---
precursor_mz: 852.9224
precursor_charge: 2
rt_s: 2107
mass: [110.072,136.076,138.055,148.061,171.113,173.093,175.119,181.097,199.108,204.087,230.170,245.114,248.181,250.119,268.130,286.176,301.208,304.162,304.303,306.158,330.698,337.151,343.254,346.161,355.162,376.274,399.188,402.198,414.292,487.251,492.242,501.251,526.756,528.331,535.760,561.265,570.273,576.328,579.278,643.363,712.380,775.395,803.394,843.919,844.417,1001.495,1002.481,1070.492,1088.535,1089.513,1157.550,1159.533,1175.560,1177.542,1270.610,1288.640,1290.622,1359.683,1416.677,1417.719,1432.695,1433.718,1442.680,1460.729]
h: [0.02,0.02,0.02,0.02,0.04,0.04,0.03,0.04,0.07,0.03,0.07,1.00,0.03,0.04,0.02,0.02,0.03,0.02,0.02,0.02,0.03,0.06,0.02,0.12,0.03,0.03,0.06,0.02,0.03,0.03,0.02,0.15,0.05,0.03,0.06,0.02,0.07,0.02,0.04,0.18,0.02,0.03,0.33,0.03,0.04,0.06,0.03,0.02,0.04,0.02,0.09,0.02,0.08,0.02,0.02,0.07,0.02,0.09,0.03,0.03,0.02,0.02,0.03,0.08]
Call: (+229.16)-AINDC(+57.02)PTSSLATPE
Reliability: confident, 99%
Lower-ranked matches: n/a
Modified residues: a TMT 6/10/11-plex tag on the N-terminus and carbamidomethylation on C5 | Elemental formula: C68[13C]4H118N17[15N]O27S | Calculated mass: 1703.8239 Da | Error: +3.7 ppm | Matched intensity: 69% | Backbone bonds with an ion: 12 of 13 | Peptide ends: one end was not made by the enzyme | Stretches of unproven order: P6-T7
Peak assignments:
  245.114 y2
  803.394 b5
  643.363 b4
  346.161 y3
  1359.683 b11
  1157.550 b9-18
  1175.560 b9
  1460.729 b12
  1288.640 b10
  199.108 int PT
  230.170 tag ion
  399.188 y4-18
  1001.495 b7
  844.417 parent-18^2 13C
  171.113 int PT-28
  173.093 int AT
  1088.535 b8
  181.097 int PT-18
  414.292 b2
  775.395 a5
  843.919 parent-18^2
  301.208 b1
  528.331 b3
  286.176 int LAT
  148.061 y1

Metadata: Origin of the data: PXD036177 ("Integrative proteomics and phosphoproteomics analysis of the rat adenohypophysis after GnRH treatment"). Organism of origin: Rattus norvegicus. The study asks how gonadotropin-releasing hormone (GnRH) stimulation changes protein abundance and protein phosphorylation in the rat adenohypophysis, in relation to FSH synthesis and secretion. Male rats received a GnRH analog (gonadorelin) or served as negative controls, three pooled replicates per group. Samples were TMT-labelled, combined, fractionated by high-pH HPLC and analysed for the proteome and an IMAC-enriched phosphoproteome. Protease: trypsin. Instrument = Q Exactive HF; fragmentation = HCD.